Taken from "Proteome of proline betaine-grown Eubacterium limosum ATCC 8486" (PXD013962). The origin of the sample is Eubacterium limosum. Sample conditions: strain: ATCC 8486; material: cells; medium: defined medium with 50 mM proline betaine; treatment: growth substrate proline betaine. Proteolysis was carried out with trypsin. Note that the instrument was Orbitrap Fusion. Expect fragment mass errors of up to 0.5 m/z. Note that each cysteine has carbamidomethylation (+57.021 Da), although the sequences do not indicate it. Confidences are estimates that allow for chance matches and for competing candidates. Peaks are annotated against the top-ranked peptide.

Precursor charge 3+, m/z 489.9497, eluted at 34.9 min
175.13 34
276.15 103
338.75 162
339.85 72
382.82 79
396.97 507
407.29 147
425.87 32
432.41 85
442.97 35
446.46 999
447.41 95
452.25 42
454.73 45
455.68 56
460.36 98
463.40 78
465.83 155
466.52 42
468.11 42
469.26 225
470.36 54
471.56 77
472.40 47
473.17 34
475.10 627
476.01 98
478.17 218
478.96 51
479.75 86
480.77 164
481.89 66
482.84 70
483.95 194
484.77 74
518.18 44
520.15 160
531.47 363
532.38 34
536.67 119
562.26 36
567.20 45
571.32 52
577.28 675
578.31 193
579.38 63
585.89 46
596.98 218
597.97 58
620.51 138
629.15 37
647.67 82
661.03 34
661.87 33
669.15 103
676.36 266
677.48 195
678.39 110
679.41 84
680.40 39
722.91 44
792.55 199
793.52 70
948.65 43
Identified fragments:
mz,ion
175.13,y1
276.15,y2
338.75,y6^2+
396.97,b8^2+
407.29,y3
446.46,b9^2+
465.83,b10-H2O^2+
475.10,b10^2+
483.95,precursor-H2O^3+
520.15,y4
531.47,b11^2+
536.67,y10^2+
577.28,y5
578.31,y5 M+1
585.89,y11^2+
596.98,b12^2+
620.51,y12-H2O^2+
647.67,b13^2+
676.36,y6
792.55,b8
793.52,b8 M+1
948.65,b10
Assignment: PLSVPQGIVGLMTR
Estimated confidence: almost certain, 99%
Modifications: none | Matched intensity: 64% | Bonds covered: 8 of 13 | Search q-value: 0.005